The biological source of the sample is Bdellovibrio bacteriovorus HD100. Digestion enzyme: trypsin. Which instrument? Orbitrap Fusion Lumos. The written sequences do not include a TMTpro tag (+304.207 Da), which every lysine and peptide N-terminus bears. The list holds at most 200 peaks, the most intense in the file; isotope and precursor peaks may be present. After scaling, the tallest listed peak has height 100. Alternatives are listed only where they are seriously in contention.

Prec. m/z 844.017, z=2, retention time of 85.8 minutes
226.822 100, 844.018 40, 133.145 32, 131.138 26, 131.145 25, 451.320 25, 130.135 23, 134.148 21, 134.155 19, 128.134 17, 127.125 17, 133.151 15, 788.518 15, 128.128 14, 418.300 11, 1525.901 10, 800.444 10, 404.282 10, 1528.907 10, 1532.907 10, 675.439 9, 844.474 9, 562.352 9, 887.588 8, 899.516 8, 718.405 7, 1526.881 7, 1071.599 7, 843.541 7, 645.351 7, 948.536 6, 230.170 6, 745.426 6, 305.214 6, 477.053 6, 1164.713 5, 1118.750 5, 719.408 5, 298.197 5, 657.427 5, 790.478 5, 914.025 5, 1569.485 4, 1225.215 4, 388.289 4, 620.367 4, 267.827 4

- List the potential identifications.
  VGTILVSFDK
Match probability: 99%

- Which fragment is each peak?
  - y1 +K, 451.320
- y4 +SFD, 800.444
- y5 +V, 899.516
- b1 +V, 404.282
- b3 +GT, 562.352
- b4 +I, 675.439
- b5 +L, 788.518
- b6 +V, 887.588
- b4-H2O, 657.427
- p^2, 844.018
- cleaved tag, 305.214
- reporter, 127.125
- reporter, 128.128
- reporter, 128.134
- reporter, 130.135
- reporter, 131.138
- reporter, 131.145
- reporter, 133.145
- reporter, 133.151
- reporter, 134.148
- reporter, 134.155

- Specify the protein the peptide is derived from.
  Uncharacterized protein (Bd0551, Q6MQC4), residues 71 to 80.

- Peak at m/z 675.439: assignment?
  m/z 675.439 is labelled b4, which refers to the first 4 residues (VGTI), charge 1+.

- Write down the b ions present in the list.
  b1, b3, b4, b5 and b6.

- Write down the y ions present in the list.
  y1, y4 and y5.